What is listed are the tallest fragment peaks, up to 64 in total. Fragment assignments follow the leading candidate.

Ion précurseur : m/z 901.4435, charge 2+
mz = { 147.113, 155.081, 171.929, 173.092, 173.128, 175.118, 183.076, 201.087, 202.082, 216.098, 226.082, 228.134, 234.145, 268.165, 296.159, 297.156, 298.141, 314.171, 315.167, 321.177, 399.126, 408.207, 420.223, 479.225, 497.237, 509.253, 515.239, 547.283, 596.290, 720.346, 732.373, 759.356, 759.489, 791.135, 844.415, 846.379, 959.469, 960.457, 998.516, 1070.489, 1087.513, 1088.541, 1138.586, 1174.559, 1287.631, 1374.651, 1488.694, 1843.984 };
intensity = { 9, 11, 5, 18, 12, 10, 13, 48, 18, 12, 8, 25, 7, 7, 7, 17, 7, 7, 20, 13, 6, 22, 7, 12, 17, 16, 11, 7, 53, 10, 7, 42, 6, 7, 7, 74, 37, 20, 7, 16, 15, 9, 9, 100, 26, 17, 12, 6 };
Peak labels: 147.113 -> y1 | 173.092 -> a2 | 183.076 -> b2-H2O | 201.087 -> b2 | 202.082 -> int NS | 216.098 -> int SQ | 228.134 -> int LN | 234.145 -> y2 | 296.159 -> b3-H2O | 297.156 -> int LNS-H2O | 314.171 -> b3 | 315.167 -> int LNS | 321.177 -> y3 | 408.207 -> y4 | 497.237 -> b5-H2O | 509.253 -> y5 | 515.239 -> b5 | 596.290 -> y6 | 759.356 -> y7 | 846.379 -> y8 | 959.469 -> y9 | 1070.489 -> y10-NH3 | 1087.513 -> y10 | 1174.559 -> y11 | 1287.631 -> y12 | 1374.651 -> y13 | 1488.694 -> y14
Possible sequences:
1. EALNSLSQLSYSTSSSK, high, 99%
Formula: C75H124N20O31
Cleavages seen: 15 of 16
Taxon: Homo sapiens

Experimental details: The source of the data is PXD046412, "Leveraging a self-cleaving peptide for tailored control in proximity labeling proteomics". The origin of the sample is Homo sapiens. Digestion enzyme: trypsin. The mass spectrometer used for acquisition was Q Exactive HF. Note that fragments of known charge are reported as if singly charged.